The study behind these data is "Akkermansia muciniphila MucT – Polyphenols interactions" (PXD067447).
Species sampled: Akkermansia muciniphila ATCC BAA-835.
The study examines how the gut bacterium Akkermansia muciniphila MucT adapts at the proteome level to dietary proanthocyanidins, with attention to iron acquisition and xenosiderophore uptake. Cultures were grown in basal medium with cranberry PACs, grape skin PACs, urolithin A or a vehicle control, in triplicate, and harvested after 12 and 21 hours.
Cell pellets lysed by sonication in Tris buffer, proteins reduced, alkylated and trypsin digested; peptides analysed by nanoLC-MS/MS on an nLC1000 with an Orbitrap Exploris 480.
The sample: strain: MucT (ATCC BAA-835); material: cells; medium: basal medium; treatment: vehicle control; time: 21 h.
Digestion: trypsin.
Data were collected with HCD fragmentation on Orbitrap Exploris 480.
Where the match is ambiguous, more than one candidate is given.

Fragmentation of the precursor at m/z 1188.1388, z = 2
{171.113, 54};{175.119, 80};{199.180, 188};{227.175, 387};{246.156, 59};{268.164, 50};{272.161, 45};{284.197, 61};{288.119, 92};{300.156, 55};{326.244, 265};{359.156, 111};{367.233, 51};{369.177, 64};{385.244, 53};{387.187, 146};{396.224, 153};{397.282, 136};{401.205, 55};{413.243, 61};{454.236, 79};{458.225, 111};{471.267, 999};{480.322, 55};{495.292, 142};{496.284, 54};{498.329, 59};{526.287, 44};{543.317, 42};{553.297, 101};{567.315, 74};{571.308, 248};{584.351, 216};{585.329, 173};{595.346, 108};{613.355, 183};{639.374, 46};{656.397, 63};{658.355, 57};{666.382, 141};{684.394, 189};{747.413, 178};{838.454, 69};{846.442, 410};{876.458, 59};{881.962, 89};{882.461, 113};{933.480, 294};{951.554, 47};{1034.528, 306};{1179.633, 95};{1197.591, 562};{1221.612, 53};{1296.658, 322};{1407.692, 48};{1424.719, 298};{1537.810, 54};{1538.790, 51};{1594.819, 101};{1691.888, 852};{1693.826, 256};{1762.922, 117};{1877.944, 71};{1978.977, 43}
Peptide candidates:
* LIVATDAPGLQVYTGEYLPQAR (high, 99%)
PTMs: none
Theoretical neutral mass: 2374.2533 Da
Intensity explained: 82%
Backbone bonds with an ion: 19 of 21
Protein: Aldose 1-epimerase (Amuc_1309, B2URP8)
Protein's organism: Akkermansia muciniphila
Neutral mass: 2374.263 Da
Stretches of unproven order: P19-Q20
Peak annotations:
{171.113, 54} "internal VA";{175.119, 80} "y1";{199.180, 188} "a2";{227.175, 387} "b2";{246.156, 59} "y2";{268.164, 50} "internal PGL";{272.161, 45} "internal VAT";{284.197, 61} "internal IVA";{288.119, 92} "internal ATD";{300.156, 55} "?";{326.244, 265} "b3";{359.156, 111} "internal ATDA";{367.233, 51} "?";{369.177, 64} "?";{385.244, 53} "internal IVAT";{387.187, 146} "internal VATD";{396.224, 153} "internal PGLQ";{397.282, 136} "b4";{401.205, 55} "?";{413.243, 61} "?";{454.236, 79} "?";{458.225, 111} "?";{471.267, 999} "y4";{480.322, 55} "b5-H2O";{495.292, 142} "internal PGLQV";{496.284, 54} "?";{498.329, 59} "b5";{526.287, 44} "?";{543.317, 42} "?";{553.297, 101} "?";{567.315, 74} "?";{571.308, 248} "?";{584.351, 216} "y5";{585.329, 173} "?";{595.346, 108} "b6-H2O";{613.355, 183} "b6";{639.374, 46} "?";{656.397, 63} "a7";{658.355, 57} "internal PGLQVY";{666.382, 141} "b7-H2O";{684.394, 189} "b7";{747.413, 178} "y6";{838.454, 69} "?";{846.442, 410} "y15^2";{876.458, 59} "y7";{881.962, 89} "y16^2";{882.461, 113} "y16^2 M+1";{933.480, 294} "y8";{951.554, 47} "b10";{1034.528, 306} "y9";{1179.633, 95} "?";{1197.591, 562} "y10";{1221.612, 53} "?";{1296.658, 322} "y11";{1407.692, 48} "y12-NH3";{1424.719, 298} "y12";{1537.810, 54} "y13";{1538.790, 51} "?";{1594.819, 101} "y14";{1691.888, 852} "y15";{1693.826, 256} "?";{1762.922, 117} "y16";{1877.944, 71} "y17";{1978.977, 43} "y18"